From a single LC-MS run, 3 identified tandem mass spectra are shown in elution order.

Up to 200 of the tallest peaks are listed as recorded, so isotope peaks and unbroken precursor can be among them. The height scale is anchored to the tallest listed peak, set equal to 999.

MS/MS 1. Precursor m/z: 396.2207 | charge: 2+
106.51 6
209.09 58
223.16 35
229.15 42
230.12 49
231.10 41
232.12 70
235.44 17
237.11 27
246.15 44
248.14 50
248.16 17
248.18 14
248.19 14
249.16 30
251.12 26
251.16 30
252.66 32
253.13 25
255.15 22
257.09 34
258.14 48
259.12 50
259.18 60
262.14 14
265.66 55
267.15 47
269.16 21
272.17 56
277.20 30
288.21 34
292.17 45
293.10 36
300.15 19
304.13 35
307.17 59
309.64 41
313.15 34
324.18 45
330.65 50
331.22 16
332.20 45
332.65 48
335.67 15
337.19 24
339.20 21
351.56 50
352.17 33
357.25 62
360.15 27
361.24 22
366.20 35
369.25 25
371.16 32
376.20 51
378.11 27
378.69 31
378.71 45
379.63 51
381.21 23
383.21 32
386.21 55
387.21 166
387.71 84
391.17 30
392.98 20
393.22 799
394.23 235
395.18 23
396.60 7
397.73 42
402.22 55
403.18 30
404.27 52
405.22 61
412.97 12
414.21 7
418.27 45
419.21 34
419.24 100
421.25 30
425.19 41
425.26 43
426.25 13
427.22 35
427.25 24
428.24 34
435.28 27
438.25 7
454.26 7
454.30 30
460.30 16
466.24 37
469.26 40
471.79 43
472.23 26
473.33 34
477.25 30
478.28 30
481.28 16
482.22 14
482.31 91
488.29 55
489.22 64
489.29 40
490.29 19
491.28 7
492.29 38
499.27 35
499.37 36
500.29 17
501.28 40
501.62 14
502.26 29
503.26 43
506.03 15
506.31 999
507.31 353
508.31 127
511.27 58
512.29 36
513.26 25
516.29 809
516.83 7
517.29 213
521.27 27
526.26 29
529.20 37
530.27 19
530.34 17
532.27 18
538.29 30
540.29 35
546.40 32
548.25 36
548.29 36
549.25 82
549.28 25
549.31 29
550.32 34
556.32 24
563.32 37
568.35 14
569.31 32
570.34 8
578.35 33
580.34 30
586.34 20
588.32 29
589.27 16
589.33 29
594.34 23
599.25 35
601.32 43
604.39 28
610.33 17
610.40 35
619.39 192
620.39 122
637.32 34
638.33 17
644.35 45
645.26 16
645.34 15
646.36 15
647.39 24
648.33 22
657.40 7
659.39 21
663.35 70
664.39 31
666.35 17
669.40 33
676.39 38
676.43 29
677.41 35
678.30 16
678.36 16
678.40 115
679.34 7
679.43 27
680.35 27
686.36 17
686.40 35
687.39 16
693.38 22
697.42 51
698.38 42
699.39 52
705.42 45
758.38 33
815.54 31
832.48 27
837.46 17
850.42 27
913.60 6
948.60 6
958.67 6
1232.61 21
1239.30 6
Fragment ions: 246.15: y2+ +AR, 393.22: y3+ +F, 506.31: y4+ +I, 619.39: y5+ +L, 676.43: y6+ +G, 376.20: y3-NH3+, 659.39: y6-NH3+, 381.21: b4-H2O+, 258.14: a3+, 332.20: internal IFA, 394.23: y3+ isotope, 507.31: y4+ isotope, 508.31: y4+ 2nd isotope, 620.39: y5+ isotope
Shortlist:
1. DGLIFAR [0.90]
Mods: none; Formula: C36H58N10O10; Precursor error: -8.7 ppm; Cleavages seen: 5 of 6

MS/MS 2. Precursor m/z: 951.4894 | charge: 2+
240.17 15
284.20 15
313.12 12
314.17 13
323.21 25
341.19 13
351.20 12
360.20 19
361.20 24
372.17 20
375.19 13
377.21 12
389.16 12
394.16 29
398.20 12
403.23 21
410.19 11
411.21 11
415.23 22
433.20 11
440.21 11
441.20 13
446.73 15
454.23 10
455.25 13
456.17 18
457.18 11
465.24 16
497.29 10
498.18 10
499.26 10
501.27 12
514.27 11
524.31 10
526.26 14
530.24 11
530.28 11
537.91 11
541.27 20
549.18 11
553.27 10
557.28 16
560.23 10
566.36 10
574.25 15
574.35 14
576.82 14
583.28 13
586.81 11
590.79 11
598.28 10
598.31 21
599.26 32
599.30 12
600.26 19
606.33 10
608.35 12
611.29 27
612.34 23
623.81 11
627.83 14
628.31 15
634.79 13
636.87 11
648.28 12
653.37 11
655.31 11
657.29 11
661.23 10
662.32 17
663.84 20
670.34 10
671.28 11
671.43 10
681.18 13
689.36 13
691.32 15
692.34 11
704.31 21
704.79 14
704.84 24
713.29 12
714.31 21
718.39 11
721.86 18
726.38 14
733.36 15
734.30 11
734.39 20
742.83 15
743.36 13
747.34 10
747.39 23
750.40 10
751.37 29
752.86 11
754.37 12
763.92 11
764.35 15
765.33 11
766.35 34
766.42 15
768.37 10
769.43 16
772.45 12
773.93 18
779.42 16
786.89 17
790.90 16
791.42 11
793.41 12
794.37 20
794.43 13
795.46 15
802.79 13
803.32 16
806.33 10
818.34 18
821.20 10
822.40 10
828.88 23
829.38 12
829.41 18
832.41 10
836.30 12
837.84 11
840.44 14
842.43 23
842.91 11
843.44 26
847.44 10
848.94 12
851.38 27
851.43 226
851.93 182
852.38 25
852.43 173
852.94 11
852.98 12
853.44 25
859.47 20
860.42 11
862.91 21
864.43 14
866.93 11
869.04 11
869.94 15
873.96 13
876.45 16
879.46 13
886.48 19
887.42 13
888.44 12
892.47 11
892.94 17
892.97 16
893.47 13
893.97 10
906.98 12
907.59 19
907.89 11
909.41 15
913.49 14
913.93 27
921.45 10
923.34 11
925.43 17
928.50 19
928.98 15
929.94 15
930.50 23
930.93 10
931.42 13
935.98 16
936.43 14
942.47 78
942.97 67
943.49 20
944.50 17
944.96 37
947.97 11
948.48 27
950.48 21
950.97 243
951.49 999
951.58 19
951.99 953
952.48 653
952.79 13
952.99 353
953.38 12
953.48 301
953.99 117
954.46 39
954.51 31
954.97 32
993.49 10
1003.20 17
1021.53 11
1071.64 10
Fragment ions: 360.20: y3+ +ANR, 734.39: y6+ +NFI, 948.48: y8+ +VD, 851.43: y15++, 612.34: b6+, 864.43: b16++, 930.50: y8-H2O+, 794.37: y14-NH3++, 842.43: y15-H2O++, 842.91: y15-NH3++, 892.47: y16-NH3++, 942.47: precursor-H2O++, 951.49: precursor++, 851.93: y15++ isotope, 852.43: y15++ 2nd isotope, 852.94: y15++ 3rd isotope, 892.97: y16-NH3++ isotope, 893.47: y16-NH3++ 2nd isotope, 893.97: y16-NH3++ 3rd isotope, 942.97: precursor-H2O++ isotope, 951.99: precursor++ isotope, 952.48: precursor++ 2nd isotope, 952.99: precursor++ 3rd isotope
Shortlist:
1. TVPGKEENVVDNFIANR [0.90]
Mods: none; Formula: C82H132N24O28; Precursor error: -0.0 ppm; Cleavages seen: 6 of 16; Protein: 6-phosphogluconate dehydrogenase, decarboxylating (gnd, A0A4R4GHJ3)

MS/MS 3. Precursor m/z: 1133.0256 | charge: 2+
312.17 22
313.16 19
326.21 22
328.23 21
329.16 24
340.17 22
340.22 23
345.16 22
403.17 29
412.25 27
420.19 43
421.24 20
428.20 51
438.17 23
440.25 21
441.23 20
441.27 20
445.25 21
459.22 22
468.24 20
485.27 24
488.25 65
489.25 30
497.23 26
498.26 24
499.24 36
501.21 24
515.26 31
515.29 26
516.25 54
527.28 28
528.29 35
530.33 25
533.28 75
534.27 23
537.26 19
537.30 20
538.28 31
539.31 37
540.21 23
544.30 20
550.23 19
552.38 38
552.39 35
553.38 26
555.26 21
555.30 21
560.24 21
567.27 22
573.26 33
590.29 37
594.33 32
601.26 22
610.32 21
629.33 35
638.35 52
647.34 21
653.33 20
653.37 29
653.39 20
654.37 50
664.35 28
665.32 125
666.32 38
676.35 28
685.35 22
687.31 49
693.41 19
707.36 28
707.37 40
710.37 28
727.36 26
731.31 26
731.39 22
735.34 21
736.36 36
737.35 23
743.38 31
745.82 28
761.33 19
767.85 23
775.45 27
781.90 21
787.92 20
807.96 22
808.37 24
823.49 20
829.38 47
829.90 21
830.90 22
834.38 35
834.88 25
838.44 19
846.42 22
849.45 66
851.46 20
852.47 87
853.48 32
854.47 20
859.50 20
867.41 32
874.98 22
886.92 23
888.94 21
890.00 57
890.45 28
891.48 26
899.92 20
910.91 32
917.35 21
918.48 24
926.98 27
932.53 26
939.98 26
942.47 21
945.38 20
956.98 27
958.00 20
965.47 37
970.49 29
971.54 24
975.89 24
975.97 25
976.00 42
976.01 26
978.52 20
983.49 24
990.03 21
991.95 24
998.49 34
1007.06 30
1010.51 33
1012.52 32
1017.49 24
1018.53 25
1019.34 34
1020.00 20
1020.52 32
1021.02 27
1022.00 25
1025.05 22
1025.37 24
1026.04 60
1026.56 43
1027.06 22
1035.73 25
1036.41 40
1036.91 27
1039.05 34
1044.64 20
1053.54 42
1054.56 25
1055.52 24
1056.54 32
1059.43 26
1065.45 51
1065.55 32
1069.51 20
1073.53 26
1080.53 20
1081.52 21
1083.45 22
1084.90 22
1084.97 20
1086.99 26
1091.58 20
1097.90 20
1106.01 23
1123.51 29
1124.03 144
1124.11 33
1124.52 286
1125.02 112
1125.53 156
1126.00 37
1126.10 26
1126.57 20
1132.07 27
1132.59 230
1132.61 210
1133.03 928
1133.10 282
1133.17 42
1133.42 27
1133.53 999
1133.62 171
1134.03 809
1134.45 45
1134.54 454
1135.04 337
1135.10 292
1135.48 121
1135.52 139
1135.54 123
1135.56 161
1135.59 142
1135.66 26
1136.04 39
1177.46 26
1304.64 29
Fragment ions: 665.32: y5+, 736.36: y6+ +A, 849.45: y7+ +L, 1053.54: y9+ +GF, 420.19: b3+ +QQY, 533.28: b4+ +I, 590.29: b5+ +G, 978.52: y8-H2O+, 829.38: y15-H2O++, 403.17: b3-NH3+, 515.26: b4-H2O+, 516.25: b4-NH3+, 573.26: b5-NH3+, 687.31: b7-NH3+, 945.38: b9-NH3+, 1124.03: precursor-H2O++, 1124.52: precursor-NH3++, 1133.03: precursor++, 1125.02: precursor-NH3++ isotope
Shortlist:
1. QQYIGGGEESYGFLAEDFVR [0.90]
Mods: none; Formula: C102H145N25O34; Precursor error: -0.9 ppm; Cleavages seen: 7 of 19

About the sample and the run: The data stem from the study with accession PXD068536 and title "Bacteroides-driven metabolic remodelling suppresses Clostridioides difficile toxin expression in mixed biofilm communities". In terms of species, the sample is from Phocaeicola dorei CL02T00C15. The sample: strain: CL02T00C15; medium: SAB+ broth. Protein cleavage by trypsin. Mass spectrometer: timsTOF Pro.